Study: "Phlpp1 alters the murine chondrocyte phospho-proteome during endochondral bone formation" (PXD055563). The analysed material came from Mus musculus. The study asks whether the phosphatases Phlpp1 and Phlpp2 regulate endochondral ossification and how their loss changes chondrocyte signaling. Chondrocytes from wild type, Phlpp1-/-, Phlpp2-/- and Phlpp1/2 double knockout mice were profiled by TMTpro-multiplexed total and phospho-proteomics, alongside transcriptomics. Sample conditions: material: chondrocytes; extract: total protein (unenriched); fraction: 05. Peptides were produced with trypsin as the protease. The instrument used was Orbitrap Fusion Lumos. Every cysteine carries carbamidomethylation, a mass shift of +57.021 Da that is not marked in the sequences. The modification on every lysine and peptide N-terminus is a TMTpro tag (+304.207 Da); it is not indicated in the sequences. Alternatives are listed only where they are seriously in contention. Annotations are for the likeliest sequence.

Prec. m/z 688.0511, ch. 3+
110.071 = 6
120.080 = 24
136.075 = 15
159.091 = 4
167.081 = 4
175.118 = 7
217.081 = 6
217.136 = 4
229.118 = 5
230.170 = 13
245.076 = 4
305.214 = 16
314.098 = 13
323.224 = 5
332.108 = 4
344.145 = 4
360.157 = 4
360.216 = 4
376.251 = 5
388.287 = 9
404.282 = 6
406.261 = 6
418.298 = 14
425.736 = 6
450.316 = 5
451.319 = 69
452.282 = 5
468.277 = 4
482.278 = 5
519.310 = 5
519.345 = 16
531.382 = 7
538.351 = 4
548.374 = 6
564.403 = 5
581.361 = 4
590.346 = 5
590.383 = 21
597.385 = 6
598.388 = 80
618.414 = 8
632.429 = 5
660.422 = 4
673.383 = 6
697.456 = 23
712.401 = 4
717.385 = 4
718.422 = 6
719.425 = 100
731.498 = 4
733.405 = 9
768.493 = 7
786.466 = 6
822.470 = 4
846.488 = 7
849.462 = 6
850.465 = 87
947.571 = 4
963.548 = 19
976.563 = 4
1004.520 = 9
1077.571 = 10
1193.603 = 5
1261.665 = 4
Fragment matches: y1 (451.319), y2 (598.388), y3 (697.456), y4 (768.493), b1 (406.261), b2 (519.345), b3 (590.383), b4 (719.425), b5 (850.465), b6 (963.548), b8 (1193.603), y2-NH3 (581.361), a5 (822.470), int DT (217.081), int ID (229.118), int DDT-H2O (314.098), int DDT (332.108), int IDD (344.145), int MID (360.157), immonium F (120.080), tag ion (305.214)
Best hit: TLAEMIDDTAVFK, probability 0.99
Mods: only the fixed ones | Calculated monoisotopic mass: 2061.1313 Da | Mass error: +0.1 ppm | Intensity explained: 66% | Bond coverage: 11 of 12 | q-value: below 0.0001 | Protein: Inhibitor of nuclear factor kappa-B kinase-interacting protein (Ikbip, Q9DBZ1) | Position in protein: 159-171 | Organism: Mus musculus | Measured neutral mass: 2061.131 Da | Residues the ladder does not order: none